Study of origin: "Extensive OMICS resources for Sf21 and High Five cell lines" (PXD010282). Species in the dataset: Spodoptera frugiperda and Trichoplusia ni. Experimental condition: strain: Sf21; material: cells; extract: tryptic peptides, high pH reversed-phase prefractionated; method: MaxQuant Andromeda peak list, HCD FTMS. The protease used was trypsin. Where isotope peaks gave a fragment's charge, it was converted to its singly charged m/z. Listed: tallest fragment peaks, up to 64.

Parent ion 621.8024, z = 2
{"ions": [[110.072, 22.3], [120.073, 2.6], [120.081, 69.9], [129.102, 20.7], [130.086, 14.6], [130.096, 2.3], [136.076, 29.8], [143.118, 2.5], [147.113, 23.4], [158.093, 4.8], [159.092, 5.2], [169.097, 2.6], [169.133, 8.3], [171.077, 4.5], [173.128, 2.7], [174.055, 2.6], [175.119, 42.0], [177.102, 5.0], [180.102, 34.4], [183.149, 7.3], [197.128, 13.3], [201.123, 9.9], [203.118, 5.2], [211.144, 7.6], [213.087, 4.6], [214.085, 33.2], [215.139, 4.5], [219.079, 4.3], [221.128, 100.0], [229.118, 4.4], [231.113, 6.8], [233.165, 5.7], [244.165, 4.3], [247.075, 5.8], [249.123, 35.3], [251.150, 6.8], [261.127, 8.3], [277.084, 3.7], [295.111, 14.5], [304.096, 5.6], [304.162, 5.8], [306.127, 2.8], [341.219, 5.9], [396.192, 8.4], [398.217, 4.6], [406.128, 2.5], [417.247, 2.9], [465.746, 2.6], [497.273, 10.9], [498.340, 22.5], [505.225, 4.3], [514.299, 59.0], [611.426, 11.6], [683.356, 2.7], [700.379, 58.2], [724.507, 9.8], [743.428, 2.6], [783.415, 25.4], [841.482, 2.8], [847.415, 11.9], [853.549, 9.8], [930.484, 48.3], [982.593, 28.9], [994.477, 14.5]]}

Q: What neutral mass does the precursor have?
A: Using (m/z − 1.00728) × 2, the mass is 1241.590 Da.

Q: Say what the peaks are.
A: {"y1 +R": 175.119, "y2 +E": 304.162, "y3 +I": 417.247, "y4 +P": 514.299, "y5 +W": 700.379, "y6 +M[Oxidation]": 847.415, "y7 +F": 994.477, "b2 +TF": 249.123, "b3 +F": 396.192, "y1-NH3": 158.093, "y4-NH3": 497.273, "y5-NH3": 683.356, "y6-CH4SO": 783.415, "y7-CH4SO": 930.484, "b2-H2O": 231.113, "a2": 221.128, "internal-PI-CO": 183.149, "internal-PI": 211.144, "internal-FM[Oxidation]": 295.111, "imm. F": 120.081, "imm. W": 159.092}

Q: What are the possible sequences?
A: TFFM[Oxidation]WPIER
Reliability: very strong, 99%

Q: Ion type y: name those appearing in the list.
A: y1, y2, y3, y4, y5, y6 and y7.

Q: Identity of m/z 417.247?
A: Peak m/z 417.247 -> y3: the last 3 residues (IER), charge 1+.

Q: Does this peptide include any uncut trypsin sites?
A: No missed sites.

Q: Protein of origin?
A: Unconventional myosin-IXa isoform X1 (LOC118274396, A0A9R0DC63, Spodoptera frugiperda), residues 1672 to 1680 (other genes whose proteins hold it: 1).